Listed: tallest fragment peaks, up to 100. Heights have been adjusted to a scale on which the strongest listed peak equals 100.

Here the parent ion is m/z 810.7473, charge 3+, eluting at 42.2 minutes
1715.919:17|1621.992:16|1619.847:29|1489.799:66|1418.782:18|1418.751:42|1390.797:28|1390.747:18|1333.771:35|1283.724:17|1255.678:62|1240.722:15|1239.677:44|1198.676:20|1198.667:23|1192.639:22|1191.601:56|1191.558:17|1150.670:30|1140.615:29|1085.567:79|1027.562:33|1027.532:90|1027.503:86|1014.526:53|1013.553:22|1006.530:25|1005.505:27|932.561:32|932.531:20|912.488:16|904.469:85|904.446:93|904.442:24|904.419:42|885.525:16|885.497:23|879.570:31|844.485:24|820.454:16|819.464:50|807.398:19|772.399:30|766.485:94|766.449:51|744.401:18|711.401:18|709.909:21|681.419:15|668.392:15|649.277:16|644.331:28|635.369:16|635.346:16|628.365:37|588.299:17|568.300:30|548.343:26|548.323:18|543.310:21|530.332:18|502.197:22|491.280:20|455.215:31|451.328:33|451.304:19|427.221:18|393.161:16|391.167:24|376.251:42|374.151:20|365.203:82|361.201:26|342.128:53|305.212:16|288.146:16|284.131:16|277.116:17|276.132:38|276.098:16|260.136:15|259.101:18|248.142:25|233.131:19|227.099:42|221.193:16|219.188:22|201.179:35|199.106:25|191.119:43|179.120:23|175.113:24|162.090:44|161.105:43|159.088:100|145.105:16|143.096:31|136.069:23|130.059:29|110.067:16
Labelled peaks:
m/z 1027.503: b8
m/z 1239.677: b10
m/z 376.251: b1
m/z 1140.615: b9
m/z 644.331: y5
m/z 1005.505: y8
m/z 361.201: y2
m/z 548.343: b3
m/z 904.442: y7
m/z 807.398: y6
m/z 711.401: b4
m/z 530.332: b3-H2O
m/z 1191.558: y9
m/z 305.212: whole tag
m/z 912.488: b7
Possible sequences:
* [+304.2054]-AATYGGSDIVWTPYGPEWR - 0.90
Matched intensity: 14% | Bond coverage: 12 of 18 | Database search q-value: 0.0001 | From protein: Flavonoid 3'-monooxygenase (Ahy_A01g002641, A0A445ERE2) | Residues: 103-121 | Precursor neutral mass: 2429.220 Da | Stretches of unproven order: A2-T3, G5-S7, G15-E17, W18-R19
Likely interfering peptide: [+304.2054]-AMAGHLEALGYAPEM[+15.9949]QFQF [z=3] - b6 885.497, b9 1198.667, b11 1418.751, b12 1489.799

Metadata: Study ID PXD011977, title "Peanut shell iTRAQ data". Organism: Arachis hypogaea. Recorded for this sample: run type: fraction series; material: shell; extract: high-pH reversed-phase peptide fraction; itraq channels: mixed treatment conditions. Digestion: trypsin. The instrument used was TripleTOF 5600.